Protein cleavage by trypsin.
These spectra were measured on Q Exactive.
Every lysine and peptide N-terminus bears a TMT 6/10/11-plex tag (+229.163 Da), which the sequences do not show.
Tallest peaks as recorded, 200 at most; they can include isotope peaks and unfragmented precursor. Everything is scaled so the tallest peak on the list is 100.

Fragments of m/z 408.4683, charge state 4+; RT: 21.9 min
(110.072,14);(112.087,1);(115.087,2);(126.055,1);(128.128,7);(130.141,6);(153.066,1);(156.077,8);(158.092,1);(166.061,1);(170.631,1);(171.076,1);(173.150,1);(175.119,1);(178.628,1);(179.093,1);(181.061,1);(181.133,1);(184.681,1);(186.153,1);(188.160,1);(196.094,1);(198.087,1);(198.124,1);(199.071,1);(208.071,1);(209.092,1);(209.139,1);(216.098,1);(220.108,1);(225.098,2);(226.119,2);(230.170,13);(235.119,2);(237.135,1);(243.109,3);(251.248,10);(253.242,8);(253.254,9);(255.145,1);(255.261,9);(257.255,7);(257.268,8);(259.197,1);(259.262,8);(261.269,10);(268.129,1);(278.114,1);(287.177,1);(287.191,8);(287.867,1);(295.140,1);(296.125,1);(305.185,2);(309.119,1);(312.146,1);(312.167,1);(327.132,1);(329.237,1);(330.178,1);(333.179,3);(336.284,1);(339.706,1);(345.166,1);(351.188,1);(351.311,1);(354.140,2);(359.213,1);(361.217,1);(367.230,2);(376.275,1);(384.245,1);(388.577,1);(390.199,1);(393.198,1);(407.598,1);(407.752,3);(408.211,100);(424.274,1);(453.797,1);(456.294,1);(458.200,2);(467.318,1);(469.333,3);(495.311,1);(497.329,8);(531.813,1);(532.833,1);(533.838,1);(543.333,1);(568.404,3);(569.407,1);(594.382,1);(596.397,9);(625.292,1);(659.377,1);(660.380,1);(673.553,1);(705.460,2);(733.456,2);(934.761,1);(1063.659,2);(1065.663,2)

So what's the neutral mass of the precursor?
Neutral mass = 4 × (m/z − 1.00728) = 1629.844 Da.

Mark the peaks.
{"156.077": "y1", "243.109": "y2", "458.200": "y4", "287.191": "b1", "384.245": "b2", "497.329": "b3", "596.397": "b4", "733.456": "b5", "367.230": "b5^2", "225.098": "y2-H2O", "354.140": "y3-NH3", "259.197": "a1", "469.333": "a3", "568.404": "a4", "705.460": "a5", "110.072": "immonium H", "230.170": "intact tag", "128.128": "tag reporter", "130.141": "tag reporter", "569.407": "a4 iso1"}

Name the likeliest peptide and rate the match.
GPLVHPQSQSQSH (0.99)

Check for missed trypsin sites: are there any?
Missed sites: 0.